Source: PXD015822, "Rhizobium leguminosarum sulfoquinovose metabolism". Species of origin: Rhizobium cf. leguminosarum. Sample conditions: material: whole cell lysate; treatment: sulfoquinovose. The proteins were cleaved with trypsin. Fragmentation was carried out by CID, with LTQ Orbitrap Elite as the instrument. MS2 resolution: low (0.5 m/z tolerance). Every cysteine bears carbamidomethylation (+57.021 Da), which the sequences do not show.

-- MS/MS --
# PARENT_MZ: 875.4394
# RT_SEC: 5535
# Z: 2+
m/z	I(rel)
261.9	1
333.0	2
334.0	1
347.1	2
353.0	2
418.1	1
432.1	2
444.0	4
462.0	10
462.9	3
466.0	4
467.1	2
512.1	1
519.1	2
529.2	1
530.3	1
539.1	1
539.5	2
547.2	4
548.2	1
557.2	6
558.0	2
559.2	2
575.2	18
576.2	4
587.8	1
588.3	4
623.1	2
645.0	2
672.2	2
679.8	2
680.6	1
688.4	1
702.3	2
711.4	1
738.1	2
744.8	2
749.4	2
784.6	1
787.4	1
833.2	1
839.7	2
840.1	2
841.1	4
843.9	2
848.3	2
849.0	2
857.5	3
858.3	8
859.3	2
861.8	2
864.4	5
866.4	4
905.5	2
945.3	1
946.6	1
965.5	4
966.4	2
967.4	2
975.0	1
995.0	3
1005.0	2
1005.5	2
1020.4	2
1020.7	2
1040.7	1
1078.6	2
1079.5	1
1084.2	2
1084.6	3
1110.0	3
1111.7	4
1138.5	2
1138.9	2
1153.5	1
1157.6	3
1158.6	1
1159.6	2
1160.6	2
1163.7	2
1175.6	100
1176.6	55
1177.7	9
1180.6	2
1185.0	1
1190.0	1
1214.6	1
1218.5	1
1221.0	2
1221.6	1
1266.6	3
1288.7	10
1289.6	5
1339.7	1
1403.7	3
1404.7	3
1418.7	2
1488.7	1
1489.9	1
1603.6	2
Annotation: 749.4 = y7, 864.4 = y8 +D, 965.5 = y9 +T, 1175.6 = y11 +PL, 588.3 = y11++, 1288.7 = y12 +I, 333.0 = b3 +CTA, 462.0 = b4 +E, 575.2 = b5 +I, 1403.7 = b13, 1157.6 = y11-H2O, 444.0 = b4-H2O, 557.2 = b5-H2O, 547.2 = a5, 858.3 = a8, 866.4 = prec-H2O++, 462.9 = b4 isotope, 558.0 = b5-H2O isotope, 576.2 = b5 isotope, 966.4 = y9 isotope, 1158.6 = y11-H2O isotope, 1176.6 = y11 isotope, 1289.6 = y12 isotope, 1404.7 = b13 isotope
Ranked matches:
- CTAEIPLTDAM(+15.99)IASLK - confident
PTMs: oxidation on M11 | Cleavages seen: 7 of 15 | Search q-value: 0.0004 | Neutral mass: 1748.864 Da | Order not shown by the fragments: C1-A3, P6-L7, A10-A13, S14-K16